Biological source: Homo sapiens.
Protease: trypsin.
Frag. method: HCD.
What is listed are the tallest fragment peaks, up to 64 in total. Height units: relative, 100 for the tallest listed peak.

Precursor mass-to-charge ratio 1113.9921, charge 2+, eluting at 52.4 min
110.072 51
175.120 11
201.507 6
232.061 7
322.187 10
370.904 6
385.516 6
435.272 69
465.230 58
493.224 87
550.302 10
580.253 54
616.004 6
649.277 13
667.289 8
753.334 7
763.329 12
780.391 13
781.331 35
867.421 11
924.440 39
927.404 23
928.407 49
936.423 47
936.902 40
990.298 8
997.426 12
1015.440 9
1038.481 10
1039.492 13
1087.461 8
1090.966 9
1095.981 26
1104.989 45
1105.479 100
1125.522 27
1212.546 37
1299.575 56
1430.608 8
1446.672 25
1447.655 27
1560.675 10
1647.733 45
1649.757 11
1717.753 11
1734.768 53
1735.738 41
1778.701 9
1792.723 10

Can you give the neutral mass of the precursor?
Neutral mass = 2 × (m/z − 1.00728) = 2225.970 Da.

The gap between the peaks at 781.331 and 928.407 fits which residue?
The peaks are 147.076 apart, matching phenylalanine (F) with residue mass 147.068.

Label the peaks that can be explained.
1105.479 (p-NH3 2+); 493.224 (b4); 435.272 (y3); 465.230 (a4); 1299.575 (y12); 580.253 (b5); 1734.768 (y16); 110.072 (H immonium); 928.407 (b8); 936.423 (y17 2+); 1104.989 (p-H2O 2+); 1647.733 (y15); 924.440 (y8); 1212.546 (y11); 781.331 (b7); 1125.522 (y10); 1446.672 (y13); 927.404 (y17-H2O 2+); 780.391 (y6); 649.277 (b6-H2O); 763.329 (b7-H2O); 997.426 (b9-H2O); 1717.753 (y16-NH3); 867.421 (y7); 175.120 (y1); 1560.675 (y14); 550.302 (y4); 322.187 (y2); 1038.481 (y9); 1792.723 (b17); 1015.440 (b9); 667.289 (b6); 753.334 (a7)

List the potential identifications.
(-17.03)-QLMHSSNFSSSNGSTEDLFR
Conf.: 99%
Other contenders: none